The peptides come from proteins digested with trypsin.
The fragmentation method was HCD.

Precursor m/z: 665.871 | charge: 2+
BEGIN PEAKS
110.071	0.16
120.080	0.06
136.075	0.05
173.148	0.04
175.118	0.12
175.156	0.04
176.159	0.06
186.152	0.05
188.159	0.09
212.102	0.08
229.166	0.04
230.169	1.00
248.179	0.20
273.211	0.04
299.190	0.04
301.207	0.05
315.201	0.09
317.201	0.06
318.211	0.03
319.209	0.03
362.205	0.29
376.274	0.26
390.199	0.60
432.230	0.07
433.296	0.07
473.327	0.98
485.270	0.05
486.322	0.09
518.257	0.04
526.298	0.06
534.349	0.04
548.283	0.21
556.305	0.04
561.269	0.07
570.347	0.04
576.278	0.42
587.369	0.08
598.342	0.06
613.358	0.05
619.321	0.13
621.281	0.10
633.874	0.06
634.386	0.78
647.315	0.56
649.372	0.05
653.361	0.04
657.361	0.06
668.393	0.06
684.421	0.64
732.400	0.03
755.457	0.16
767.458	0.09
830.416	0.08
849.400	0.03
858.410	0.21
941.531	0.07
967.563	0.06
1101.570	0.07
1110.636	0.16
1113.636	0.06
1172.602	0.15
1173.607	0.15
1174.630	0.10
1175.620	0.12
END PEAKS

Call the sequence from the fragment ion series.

Neutral precursor mass: 1329.727 Da, from m/z 665.871 at charge 2+.

y ladder, read from the C-terminal end, beginning with water plus a proton (19.018):
y1 376.274: +357.256 = K(+229.16)
y2 473.327: +97.053 = P
y3 587.369: +114.042 = N
y4 684.421: +97.052 = P
y5 755.457: +71.036 = A
y6 941.531: +186.074 = W
From: last y ion; to: whole peptide (MH+); difference: 389.20 = C(+57.02) with the terminal +229.16

We read the b series from the N-terminus, starting from a proton (1.007):
b1 390.199: +389.192 = C(+57.02) with the terminal +229.16
b2 576.278: +186.079 = W
b3 647.315: +71.037 = A
b5 858.410: +211.095 = possibly N + P (order not shown)
Subtracting water and the last b ion from MH+: 454.31 = possibly K(+229.16) + P (order not shown)

(+229.16)-C(+57.02)WAPNPK(+229.16) matches; calculated mass 1329.727 Da.

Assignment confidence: 0.99
Fragment matches: 212.102 [int PN]; 230.169 [intact tag]; 362.205 [a1]; 376.274 [y1]; 390.199 [b1]; 473.327 [y2]; 548.283 [a2]; 570.347 [y3-NH3]; 576.278 [b2]; 587.369 [y3]; 619.321 [a3]; 647.315 [b3]; 657.361 [precursor-NH3 2+]; 684.421 [y4]; 755.457 [y5]; 830.416 [a5]; 858.410 [b5]; 941.531 [y6]